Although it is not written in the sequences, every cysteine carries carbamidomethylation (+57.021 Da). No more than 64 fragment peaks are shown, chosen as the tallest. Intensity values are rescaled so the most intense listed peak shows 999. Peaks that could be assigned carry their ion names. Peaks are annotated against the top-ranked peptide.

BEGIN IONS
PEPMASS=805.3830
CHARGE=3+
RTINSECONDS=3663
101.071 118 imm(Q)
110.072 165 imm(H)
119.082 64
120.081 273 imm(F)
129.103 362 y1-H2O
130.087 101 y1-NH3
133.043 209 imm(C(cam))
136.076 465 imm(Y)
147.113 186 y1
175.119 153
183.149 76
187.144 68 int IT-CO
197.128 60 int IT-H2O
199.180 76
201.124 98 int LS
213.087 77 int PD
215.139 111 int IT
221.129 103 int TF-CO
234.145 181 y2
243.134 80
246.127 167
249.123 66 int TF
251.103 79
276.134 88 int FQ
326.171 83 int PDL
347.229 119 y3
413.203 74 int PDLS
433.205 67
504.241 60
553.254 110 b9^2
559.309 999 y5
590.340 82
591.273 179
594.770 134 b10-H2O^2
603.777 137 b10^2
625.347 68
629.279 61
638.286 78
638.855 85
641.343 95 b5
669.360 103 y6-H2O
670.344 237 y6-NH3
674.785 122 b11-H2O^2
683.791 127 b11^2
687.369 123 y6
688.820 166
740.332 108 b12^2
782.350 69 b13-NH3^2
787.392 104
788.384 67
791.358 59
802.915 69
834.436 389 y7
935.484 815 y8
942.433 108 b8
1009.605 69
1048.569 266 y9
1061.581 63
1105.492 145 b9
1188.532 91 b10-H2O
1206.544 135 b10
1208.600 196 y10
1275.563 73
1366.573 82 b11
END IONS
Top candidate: IKHFDGEDYTCITFQPDLSK (confidence 0.99)
PTMs: only the fixed ones | Molecular formula: C108H160N26O35S | Precursor error: +0.5 ppm | Share of listed intensity explained: 79% | Bond coverage: 12 of 19 | Organism: Homo sapiens

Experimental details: The sample material stems from Homo sapiens. Sample conditions: material: kidney tissue; method: LC-MS/MS, Q Exactive HF. Proteolytic enzyme: trypsin. The fragmentation method was HCD.